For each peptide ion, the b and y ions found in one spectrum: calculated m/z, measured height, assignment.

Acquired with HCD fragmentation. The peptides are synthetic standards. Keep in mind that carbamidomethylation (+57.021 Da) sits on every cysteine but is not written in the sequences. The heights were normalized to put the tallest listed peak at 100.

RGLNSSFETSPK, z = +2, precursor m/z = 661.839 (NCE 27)
147.113 7 y1
244.166 100 y2
327.214 1 b3
331.198 19 y3
432.245 26 y4
441.257 2 b4
446.220 3 b8(2+)
496.743 3 b9(2+)
528.289 2 b5
561.288 3 y5
615.321 5 b6
708.356 2 y6
762.389 7 b7
795.388 1 y7
891.432 29 b8
992.480 12 b9
1079.512 60 b10
1166.569 3 y11
1176.564 1 b11

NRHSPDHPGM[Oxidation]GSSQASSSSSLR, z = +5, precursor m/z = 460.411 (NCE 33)
175.119 28 y1
204.609 7 b3(2+)
248.125 21 b4(2+)
288.203 12 y2
333.490 7 b9(3+)
354.165 17 b6(2+)
375.235 36 y3
382.502 22 b10(3+)
401.509 18 b11(3+)
408.210 15 b3
422.694 46 b7(2+)
430.520 32 b12(3+)
459.530 17 b13(3+)
462.267 79 y4
495.242 11 b4
499.731 12 b9(2+)
549.299 100 y5
573.249 12 b10(2+)
601.760 48 b11(2+)
645.276 49 b12(2+)
688.792 23 b13(2+)
707.322 40 b6
723.363 54 y7
752.821 35 b14(2+)
794.400 11 y8
844.381 31 b7

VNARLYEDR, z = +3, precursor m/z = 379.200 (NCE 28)
175.119 11 y1
214.119 1 b2
221.132 1 b4(2+)
290.146 9 y2
419.188 5 y3
426.222 2 y6(2+)
441.257 1 b4
461.741 28 y7(2+)
481.241 1 b8(2+)
518.762 100 y8(2+)
554.341 1 b5
582.252 4 y4
695.336 5 y5

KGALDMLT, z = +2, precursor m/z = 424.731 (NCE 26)
120.066 100 y1
233.150 8 y2
485.272 27 b5
616.312 74 b6
729.396 58 b7

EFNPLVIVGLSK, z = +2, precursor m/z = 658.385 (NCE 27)
147.113 2 y1
234.145 8 y2
277.118 23 b2
347.229 2 y3
391.161 15 b3
404.250 18 y4
414.781 1 y8(2+)
463.308 51 y9(2+)
488.214 2 b4
503.319 26 y5
520.329 21 y10(2+)
593.863 1 y11(2+)
601.298 2 b5
616.403 59 y6
700.366 3 b6
715.471 40 y7
813.451 1 b7
828.555 12 y8
912.519 1 b8
925.608 100 y9
969.540 1 b9
1039.651 29 y10
1186.719 1 y11

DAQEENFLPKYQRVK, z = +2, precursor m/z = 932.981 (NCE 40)
147.113 4 y1
187.071 30 b2
246.181 2 y2
315.130 24 b3
402.282 9 y3
444.173 16 b4
459.780 5 y7(2+)
530.341 11 y4
573.215 6 b5
687.258 3 b6
693.404 19 y5
821.499 8 y6
834.326 5 b7
918.552 100 y7
1031.636 20 y8
1178.704 11 y9
1292.747 8 y10
1421.790 4 y11

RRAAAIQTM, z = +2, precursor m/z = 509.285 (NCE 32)
150.058 50 y1
228.146 2 b4(2+)
251.106 54 y2
263.664 11 b5(2+)
313.210 3 b2
320.206 22 b6(2+)
379.165 9 y3
384.235 100 b7(2+)
434.759 36 b8(2+)
526.321 8 b5
639.405 22 b6
767.464 19 b7
861.461 3 y8

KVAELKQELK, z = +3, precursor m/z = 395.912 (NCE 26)
147.113 33 y1
228.171 3 b2
259.153 2 y4(2+)
260.197 44 y2
299.208 2 b3
323.200 8 y5(2+)
335.218 1 b6(2+)
379.742 64 y6(2+)
389.239 7 y3
399.248 3 b7(2+)
428.250 13 b4
444.263 7 y7(2+)
463.769 12 b8(2+)
479.782 81 y8(2+)
517.298 41 y4
520.311 8 b9(2+)
529.316 100 y9(2+)
541.334 15 b5
645.393 19 y5
669.429 5 b6
758.477 11 y6
797.488 1 b7
887.520 8 y7
926.531 1 b8
958.557 4 y8